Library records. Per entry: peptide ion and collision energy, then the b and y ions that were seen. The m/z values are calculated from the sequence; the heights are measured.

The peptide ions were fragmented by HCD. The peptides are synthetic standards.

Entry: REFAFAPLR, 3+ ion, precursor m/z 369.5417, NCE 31
(175.12,38) = y1
(193.13,27) = y3^2
(228.65,1) = y4^2
(286.15,9) = b2
(288.20,17) = y2
(385.26,100) = y3
(433.22,29) = b3
(456.29,37) = y4
(504.26,74) = b4
(603.36,14) = y5
(651.32,45) = b5
(722.36,2) = b6

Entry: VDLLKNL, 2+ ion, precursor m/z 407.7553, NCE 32
(132.10,14) = y1
(215.10,67) = b2
(246.14,24) = y2
(300.71,1) = y5^2
(328.19,17) = b3
(342.21,24) = b6^2
(358.22,3) = y6^2
(374.24,100) = y3
(441.27,2) = b4
(487.32,38) = y4
(600.41,17) = y5
(683.41,5) = b6
(715.43,26) = y6

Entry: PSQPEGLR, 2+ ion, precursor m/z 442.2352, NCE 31
(175.12,34) = y1
(185.09,14) = b2
(286.16,6) = y5^2
(313.15,6) = b3
(345.22,14) = y3
(474.27,7) = y4
(571.32,100) = y5
(699.38,17) = y6
(786.41,55) = y7

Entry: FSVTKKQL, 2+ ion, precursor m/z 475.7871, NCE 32
(132.10,6) = y1
(235.11,71) = b2
(260.16,18) = y2
(309.20,11) = y5^2
(358.74,30) = y6^2
(388.26,50) = y3
(402.25,70) = y7^2
(410.24,17) = b7^2
(516.35,38) = y4
(617.40,100) = y5
(691.41,14) = b6
(716.47,64) = y6
(803.50,65) = y7

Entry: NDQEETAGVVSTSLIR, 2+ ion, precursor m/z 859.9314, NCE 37
(175.12,37) = y1
(230.08,25) = b2
(288.20,7) = y2
(358.14,37) = b3
(401.29,6) = y3
(487.18,12) = b4
(488.32,9) = y4
(589.37,11) = y5
(616.22,2) = b5
(676.40,42) = y6
(717.27,1) = b6
(775.47,62) = y7
(845.33,1) = b8
(874.54,18) = y8
(931.56,100) = y9
(1002.59,63) = y10
(1103.64,65) = y11
(1232.68,45) = y12
(1361.73,29) = y13
(1489.79,2) = y14

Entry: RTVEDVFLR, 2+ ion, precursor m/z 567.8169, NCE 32
(175.12,63) = y1
(258.16,2) = b2
(288.20,5) = y2
(350.68,1) = b6^2
(357.22,2) = b3
(424.22,1) = b7^2
(435.27,4) = y3
(486.27,11) = b4
(534.34,95) = y4
(601.29,100) = b5
(649.37,14) = y5
(700.36,32) = b6
(778.41,9) = y6
(847.43,40) = b7
(877.48,17) = y7
(960.51,26) = b8
(978.53,33) = y8

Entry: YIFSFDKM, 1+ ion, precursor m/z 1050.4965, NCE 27
(277.15,68) = b2
(278.15,37) = y2
(393.18,32) = y3
(424.22,37) = b3
(511.26,25) = b4
(540.25,41) = y4
(627.28,67) = y5
(658.32,6) = b5
(773.35,42) = b6
(774.35,100) = y6
(887.43,6) = y7
(901.45,31) = b7

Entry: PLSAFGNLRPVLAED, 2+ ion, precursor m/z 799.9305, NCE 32
(134.04,4) = y1
(211.14,46) = b2
(263.09,5) = y2
(298.18,32) = b3
(369.21,18) = b4
(516.28,6) = b5
(576.83,10) = b11^2
(633.37,12) = b12^2
(643.33,8) = y6
(668.89,7) = b13^2
(733.41,12) = b14^2
(799.43,42) = y7
(800.43,45) = b8
(912.51,9) = y8
(956.53,9) = b9
(1026.56,11) = y9
(1083.58,63) = y10
(1152.65,11) = b11
(1230.65,50) = y11
(1265.74,11) = b12
(1301.68,24) = y12
(1336.77,8) = b13
(1388.72,100) = y13
(1501.80,13) = y14

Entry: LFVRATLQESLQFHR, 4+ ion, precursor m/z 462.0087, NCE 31
(156.59,2) = y2^2
(175.12,46) = y1
(230.13,5) = y3^2
(261.16,18) = b2
(294.16,8) = y4^2
(312.18,30) = y2
(344.71,6) = b6^2
(350.70,15) = y5^2
(394.21,23) = y6^2
(420.22,2) = y10^3
(458.74,10) = y7^2
(459.25,96) = y3
(465.28,6) = b8^2
(495.94,2) = y12^3
(516.33,5) = b4
(522.76,2) = y8^2
(528.96,30) = y13^3
(529.80,6) = b9^2
(573.32,7) = b10^2
(577.98,32) = y14^3
(587.30,100) = y4
(688.41,53) = b6
(700.39,40) = y5
(787.42,53) = y6
(801.50,18) = b7
(916.46,35) = y7
(1044.52,5) = y8
(1145.63,4) = b10

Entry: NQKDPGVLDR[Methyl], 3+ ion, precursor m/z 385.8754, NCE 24
(189.13,15) = y1
(209.13,17) = y3^2
(243.11,4) = b2
(243.62,1) = b4^2
(258.66,4) = y4^2
(304.16,27) = y2
(320.66,5) = b6^2
(335.70,10) = y6^2
(370.19,2) = b7^2
(393.21,1) = y7^2
(417.25,100) = y3
(457.26,15) = y8^2
(486.23,11) = b4
(516.31,17) = y4
(573.34,10) = y5
(640.30,26) = b6
(670.39,13) = y6
(739.37,6) = b7
(785.42,3) = y7

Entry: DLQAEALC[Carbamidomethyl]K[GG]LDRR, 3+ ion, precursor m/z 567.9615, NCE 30
(166.11,1) = y2^2
(175.12,4) = y1
(229.12,15) = b2
(331.22,12) = y2
(357.18,4) = b3
(428.21,2) = b4
(481.25,5) = y6^2
(537.80,9) = y7^2
(573.31,19) = y8^2
(628.82,3) = b10^2
(637.84,30) = y9^2
(673.35,100) = y10^2
(737.38,83) = y11^2

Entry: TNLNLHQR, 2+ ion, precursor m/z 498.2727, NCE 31
(175.12,41) = y1
(216.10,100) = b2
(303.18,32) = y2
(329.18,10) = b3
(390.73,28) = y6^2
(440.24,50) = y3
(443.22,6) = b4
(447.75,22) = y7^2
(553.32,35) = y4
(667.36,89) = y5
(693.37,53) = b6
(780.45,62) = y6
(821.43,18) = b7

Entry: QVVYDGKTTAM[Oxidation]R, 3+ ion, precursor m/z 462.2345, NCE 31
(175.12,14) = y1
(228.13,14) = b2
(247.62,2) = y4^2
(298.15,2) = y5^2
(322.15,6) = y2
(327.20,2) = b3
(362.19,5) = y6^2
(390.71,57) = y7^2
(393.19,15) = y3
(395.71,1) = b7^2
(448.22,57) = y8^2
(494.24,35) = y4
(529.75,100) = y9^2
(579.28,47) = y10^2
(595.29,68) = y5
(605.29,2) = b5
(628.82,5) = y11^2
(723.38,3) = y6
(780.40,10) = y7
(895.43,12) = y8
(1058.49,4) = y9

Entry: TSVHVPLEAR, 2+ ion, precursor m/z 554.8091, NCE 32
(175.12,6) = y1
(189.09,6) = b2
(246.16,18) = y2
(411.24,19) = y7^2
(425.21,32) = b4
(460.77,6) = y8^2
(488.28,1) = y4
(504.29,4) = y9^2
(524.28,21) = b5
(585.34,100) = y5
(684.40,31) = y6
(821.46,19) = y7
(920.53,2) = y8